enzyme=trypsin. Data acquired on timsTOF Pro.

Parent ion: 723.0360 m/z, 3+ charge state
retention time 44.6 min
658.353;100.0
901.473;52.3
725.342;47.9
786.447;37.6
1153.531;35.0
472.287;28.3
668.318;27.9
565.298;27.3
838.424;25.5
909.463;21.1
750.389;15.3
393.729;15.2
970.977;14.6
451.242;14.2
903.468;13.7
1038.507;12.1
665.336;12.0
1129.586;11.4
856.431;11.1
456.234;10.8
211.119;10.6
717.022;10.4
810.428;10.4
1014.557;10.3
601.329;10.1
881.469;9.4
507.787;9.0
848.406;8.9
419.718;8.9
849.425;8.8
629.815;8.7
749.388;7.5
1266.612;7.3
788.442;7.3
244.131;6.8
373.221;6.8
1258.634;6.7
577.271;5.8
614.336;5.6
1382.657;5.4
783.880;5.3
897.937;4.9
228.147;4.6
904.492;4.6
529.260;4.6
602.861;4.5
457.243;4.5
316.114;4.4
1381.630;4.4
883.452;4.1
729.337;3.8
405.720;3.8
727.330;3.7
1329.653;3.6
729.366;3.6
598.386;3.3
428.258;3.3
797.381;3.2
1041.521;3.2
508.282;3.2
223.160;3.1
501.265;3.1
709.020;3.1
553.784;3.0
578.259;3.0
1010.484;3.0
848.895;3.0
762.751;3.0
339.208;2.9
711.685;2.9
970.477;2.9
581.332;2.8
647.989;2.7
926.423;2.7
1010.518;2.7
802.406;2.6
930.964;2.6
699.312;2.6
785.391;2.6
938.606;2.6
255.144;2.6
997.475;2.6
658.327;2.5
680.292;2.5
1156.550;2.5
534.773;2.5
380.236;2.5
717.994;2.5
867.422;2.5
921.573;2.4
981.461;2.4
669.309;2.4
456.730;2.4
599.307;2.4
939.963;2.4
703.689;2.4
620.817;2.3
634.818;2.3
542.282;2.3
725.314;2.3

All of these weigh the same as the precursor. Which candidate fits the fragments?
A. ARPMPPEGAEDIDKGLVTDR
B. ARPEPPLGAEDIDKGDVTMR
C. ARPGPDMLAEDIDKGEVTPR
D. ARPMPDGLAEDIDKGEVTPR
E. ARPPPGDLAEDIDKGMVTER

The answer is D. Matched fragment ions of the b and y series: 4 for A, 2 for B, 30 for C, 34 for D and 2 for E.

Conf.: confident, 99%
Peak assignments:
b2-NH3: 211.119
b2: 228.147
internal-DK: 244.131
y2-NH3: 255.144
internal-AED: 316.114
y3: 373.221
y7 2+: 393.729
b8 2+: 419.718
y8 2+: 451.242
b4: 456.234
y4: 472.287
y9 2+: 507.787
y10 2+: 565.298
b11 2+: 577.271
y5: 601.329
y11-H2O 2+: 620.817
y11 2+: 629.815
y6: 658.353
y12 2+: 665.336
b6: 668.318
parent-H2O 3+: 717.022
b7: 725.342
y14 2+: 750.389
b15 2+: 783.880
y7: 786.447
a8: 810.428
b8: 838.424
b16 2+: 848.406
y16 2+: 856.431
a9: 881.469
y8-H2O: 883.452
b17 2+: 897.937
y8: 901.473
b9: 909.463
b18-NH3 2+: 939.963
y18 2+: 970.477
y9: 1014.557
b10: 1038.507
y10: 1129.586
b11: 1153.531
y11: 1258.634
b12: 1266.612
y12: 1329.653
b13: 1381.630